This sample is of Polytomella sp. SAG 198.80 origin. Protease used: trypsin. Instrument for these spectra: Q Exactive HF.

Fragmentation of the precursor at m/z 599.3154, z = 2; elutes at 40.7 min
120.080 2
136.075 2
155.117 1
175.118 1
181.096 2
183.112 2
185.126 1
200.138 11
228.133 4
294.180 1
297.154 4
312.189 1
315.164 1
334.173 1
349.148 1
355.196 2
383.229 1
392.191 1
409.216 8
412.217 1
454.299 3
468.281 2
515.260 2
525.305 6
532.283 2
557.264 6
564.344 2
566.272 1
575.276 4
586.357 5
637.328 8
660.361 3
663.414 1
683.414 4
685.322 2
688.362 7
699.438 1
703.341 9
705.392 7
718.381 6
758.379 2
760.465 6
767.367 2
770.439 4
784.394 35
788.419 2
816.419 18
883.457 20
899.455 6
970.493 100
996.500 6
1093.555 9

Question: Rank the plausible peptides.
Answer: NISVFLDRYA 0.99

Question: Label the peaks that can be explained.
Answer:
- y(8), 970.493
- y(6), 784.394
- y(7), 883.457
- a(2), 200.138
- y(3), 409.216
- y(5), 637.328
- b(3)-H2O, 297.154
- b(2), 228.133
- Imm-F, 120.080
- Imm-Y, 136.075
- y(6)-NH3, 767.367
- int. FLDR, 532.283
- y(3)-NH3, 392.191
- int. SVF, 334.173
- b(3), 315.164

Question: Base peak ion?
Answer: The m/z 970.493 peak is y(8), meaning the last 8 residues (SVFLDRYA), charge 1+.

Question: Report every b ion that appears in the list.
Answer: b2 and b3.

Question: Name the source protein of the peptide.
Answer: RRM domain-containing protein (PPAR00522_LOCUS3053, A0A7S0YB34, Polytomella parva), residues 177 to 186.

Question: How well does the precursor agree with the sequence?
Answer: The error is -2.3 ppm, given a calculated m/z of 599.3168.